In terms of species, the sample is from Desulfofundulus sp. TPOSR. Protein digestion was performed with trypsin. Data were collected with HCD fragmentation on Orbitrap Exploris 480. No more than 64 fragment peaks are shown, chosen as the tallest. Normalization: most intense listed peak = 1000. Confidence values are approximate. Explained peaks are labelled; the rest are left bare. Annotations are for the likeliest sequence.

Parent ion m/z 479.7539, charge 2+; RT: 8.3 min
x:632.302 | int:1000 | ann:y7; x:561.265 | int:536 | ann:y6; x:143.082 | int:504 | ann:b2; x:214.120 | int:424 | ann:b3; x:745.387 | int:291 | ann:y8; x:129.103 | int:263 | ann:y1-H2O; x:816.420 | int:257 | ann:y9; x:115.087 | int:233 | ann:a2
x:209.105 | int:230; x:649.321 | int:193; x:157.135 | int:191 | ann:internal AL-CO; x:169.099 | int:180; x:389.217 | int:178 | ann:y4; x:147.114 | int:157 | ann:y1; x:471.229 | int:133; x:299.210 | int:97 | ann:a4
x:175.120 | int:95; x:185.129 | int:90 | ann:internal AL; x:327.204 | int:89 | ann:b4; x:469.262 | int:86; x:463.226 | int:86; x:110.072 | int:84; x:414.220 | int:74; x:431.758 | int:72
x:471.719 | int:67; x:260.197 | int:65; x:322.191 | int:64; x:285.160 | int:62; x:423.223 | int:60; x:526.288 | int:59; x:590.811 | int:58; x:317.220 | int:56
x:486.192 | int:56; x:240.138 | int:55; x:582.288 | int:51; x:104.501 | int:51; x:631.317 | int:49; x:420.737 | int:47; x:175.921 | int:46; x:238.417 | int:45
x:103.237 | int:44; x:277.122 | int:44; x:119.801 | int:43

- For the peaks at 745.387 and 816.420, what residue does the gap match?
  Gap of 71.033 observed, consistent with residue mass 71.037 for alanine (A).

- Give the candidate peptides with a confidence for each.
  AAALAGDGGQK
Probability: 0.99